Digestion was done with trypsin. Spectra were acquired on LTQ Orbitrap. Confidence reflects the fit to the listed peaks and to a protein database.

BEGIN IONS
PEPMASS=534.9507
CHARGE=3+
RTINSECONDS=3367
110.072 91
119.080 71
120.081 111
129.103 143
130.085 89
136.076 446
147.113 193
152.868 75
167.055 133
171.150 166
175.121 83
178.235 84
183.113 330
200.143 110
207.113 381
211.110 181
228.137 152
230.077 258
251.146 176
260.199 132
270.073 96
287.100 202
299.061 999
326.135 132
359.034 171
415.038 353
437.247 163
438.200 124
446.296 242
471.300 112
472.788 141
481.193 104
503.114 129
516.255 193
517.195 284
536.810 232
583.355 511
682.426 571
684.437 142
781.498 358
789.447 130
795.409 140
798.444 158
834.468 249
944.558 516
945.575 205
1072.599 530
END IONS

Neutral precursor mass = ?
1601.830 Da, where the mass equals 3 times (m/z − 1.00728).

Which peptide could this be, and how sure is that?
LNDGMGAYVVHSVIK
Posterior probability: 99%

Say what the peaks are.
- immonium H, 110.072
- y1-H2O, 129.103
- y1-NH3, 130.085
- immonium Y, 136.076
- y1, 147.113
- a2, 200.143
- b2-NH3, 211.110
- b2, 228.137
- int(ND), 230.077
- y2, 260.199
- int(NDG), 287.100
- b3-NH3, 326.135
- y4, 446.296
- y8++, 472.788
- y10++, 536.810
- y5, 583.355
- y6, 682.426
- y7, 781.498
- y8, 944.558
- y10, 1072.599

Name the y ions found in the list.
y1, y2, y4, y5, y6, y7, y8 and y10.

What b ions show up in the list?
b2.

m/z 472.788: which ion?
Peak m/z 472.788 -> y8++: the last 8 residues (YVVHSVIK), charge 2+.